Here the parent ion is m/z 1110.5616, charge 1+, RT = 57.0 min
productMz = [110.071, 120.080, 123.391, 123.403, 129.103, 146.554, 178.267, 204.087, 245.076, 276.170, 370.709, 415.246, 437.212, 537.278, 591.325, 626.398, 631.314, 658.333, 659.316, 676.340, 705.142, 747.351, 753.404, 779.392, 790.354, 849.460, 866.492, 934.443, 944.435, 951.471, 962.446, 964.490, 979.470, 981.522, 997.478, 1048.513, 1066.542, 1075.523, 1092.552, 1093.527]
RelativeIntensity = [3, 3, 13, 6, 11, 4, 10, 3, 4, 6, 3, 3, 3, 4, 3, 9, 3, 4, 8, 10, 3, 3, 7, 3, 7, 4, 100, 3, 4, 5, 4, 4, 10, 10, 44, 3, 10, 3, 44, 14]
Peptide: EDFKRMTAL
Estimated confidence: 0.99
Modifications: none
Calculated mass: 1109.5539 Da
Error: +0.4 ppm
Matched intensity: 60%
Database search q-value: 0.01
Source protein: Carnitine O-palmitoyltransferase 1, liver isoform (CPT1A, P50416)
Measured neutral mass: 1109.554 Da
Peak assignments: y7 866.492, prec-18 1092.552, prec-17 1093.527, b8 979.470, y8 981.522, b5 676.340, b5-17 659.316, b6-17 790.354, int(FK) 276.170, a8 951.471, b5-18 658.333, y7-17 849.460, y8-17 964.490, b2 245.076, b8-17 962.446, y5 591.325, imm(F) 120.080

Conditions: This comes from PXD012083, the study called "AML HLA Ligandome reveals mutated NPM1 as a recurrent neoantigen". The sample was prepared from Homo sapiens. Conditions of this sample: clinical group: acute myeloid leukemia; extract: HLA-bound peptides (immunoprecipitation). Undigested sample; no protease applied. Fragmentation technique: HCD.